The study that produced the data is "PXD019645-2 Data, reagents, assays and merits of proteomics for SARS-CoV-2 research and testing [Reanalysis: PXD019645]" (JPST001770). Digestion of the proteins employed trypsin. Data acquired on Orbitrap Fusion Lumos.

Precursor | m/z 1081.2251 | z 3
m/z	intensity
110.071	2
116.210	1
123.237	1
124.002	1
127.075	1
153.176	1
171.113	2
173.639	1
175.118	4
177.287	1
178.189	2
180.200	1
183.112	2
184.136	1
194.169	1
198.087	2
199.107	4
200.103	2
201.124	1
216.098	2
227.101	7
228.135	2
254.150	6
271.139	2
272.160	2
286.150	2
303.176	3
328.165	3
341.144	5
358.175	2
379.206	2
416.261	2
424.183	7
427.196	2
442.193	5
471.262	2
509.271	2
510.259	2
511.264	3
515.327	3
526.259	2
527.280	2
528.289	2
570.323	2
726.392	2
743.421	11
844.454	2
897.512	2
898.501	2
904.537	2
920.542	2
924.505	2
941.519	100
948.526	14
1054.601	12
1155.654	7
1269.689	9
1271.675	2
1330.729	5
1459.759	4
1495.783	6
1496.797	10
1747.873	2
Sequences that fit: {"LSAAQVLQHPWVQGC(cam)APENTLPTPMVLQR": 0.99}
Mods: carbamidomethylation on C15; Chemical formula: C143H229N41O41S2; Calculated monoisotopic mass: 3240.6536 Da; Intensity explained: 84%; Bonds covered: 17 of 28; Precursor neutral mass: 3240.653 Da; Order not shown by the fragments: L1-S2, A4-Q5, L7-H9, P10-V12, Q13-A16, P17-E18, P24-M25
Fragment assignments:
110.071	2	imm H
116.210	1	?
123.237	1	?
124.002	1	?
127.075	1	?
153.176	1	?
171.113	2	int. PT-CO
173.639	1	?
175.118	4	y1
177.287	1	?
178.189	2	?
180.200	1	?
183.112	2	b2-H2O
184.136	1	?
194.169	1	?
198.087	2	int. NT-H2O
199.107	4	int. PT
200.103	2	int. AQ
201.124	1	b2
216.098	2	int. NT
227.101	7	int. PE
228.135	2	int. QV
254.150	6	b3-H2O
271.139	2	int. AAQ
272.160	2	b3
286.150	2	y2-NH3
303.176	3	y2
328.165	3	int. PMV
341.144	5	int. PEN
358.175	2	?
379.206	2	int. LQH
416.261	2	y3
424.183	7	?
427.196	2	?
442.193	5	int. PENT
471.262	2	b5
509.271	2	?
510.259	2	?
511.264	3	int. PWVQ
515.327	3	y4
526.259	2	?
527.280	2	?
528.289	2	?
570.323	2	b6
726.392	2	y6-NH3
743.421	11	y6
844.454	2	y7
897.512	2	?
898.501	2	?
904.537	2	?
920.542	2	?
924.505	2	y8-NH3
941.519	100	y8
948.526	14	b9
1054.601	12	y9
1155.654	7	y10
1269.689	9	y11
1271.675	2	?
1330.729	5	b12
1459.759	4	?
1495.783	6	y13
1496.797	10	y13 iso1
1747.873	2	?